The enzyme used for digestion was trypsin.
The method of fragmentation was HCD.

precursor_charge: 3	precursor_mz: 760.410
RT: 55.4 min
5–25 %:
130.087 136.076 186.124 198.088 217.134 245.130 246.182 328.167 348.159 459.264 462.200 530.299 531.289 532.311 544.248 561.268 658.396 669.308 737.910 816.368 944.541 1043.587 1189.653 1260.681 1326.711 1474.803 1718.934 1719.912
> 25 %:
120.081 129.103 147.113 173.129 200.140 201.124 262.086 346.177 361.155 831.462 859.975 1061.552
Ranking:
#1 SLM(ox)NVPFTLAKPELEAEFVK, 0.90
PTMs: oxidation on M3 | Elemental formula: C105H167N23O31S | Monoisotopic mass: 2278.1919 Da | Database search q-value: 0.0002 | Observed mass: 2278.208 Da
Peak assignments: 120.08 (immonium F), 129.10 (y1-H2O), 130.09 (y1-NH3), 147.11 (y1), 173.13 (a2), 200.14 (internal AK), 201.12 (b2), 217.13 (internal PF-CO), 245.13 (internal PF), 246.18 (y2), 262.09 (internal M(ox)N), 328.17 (internal PFT-H2O), 346.18 (internal PFT), 348.16 (b3), 361.16 (internal M(ox)NV), 459.26 (internal PFTL), 462.20 (b4), 530.30 (internal PFTLA), 531.29 (y9^2+), 544.25 (b5-NH3), 561.27 (b5), 658.40 (internal PFTLAK), 669.31 (internal PELEAE), 737.91 (y13^2+), 859.98 (y15^2+), 1061.55 (y9), 1189.65 (y10), 1260.68 (y11), 1474.80 (y13), 1718.93 (y15)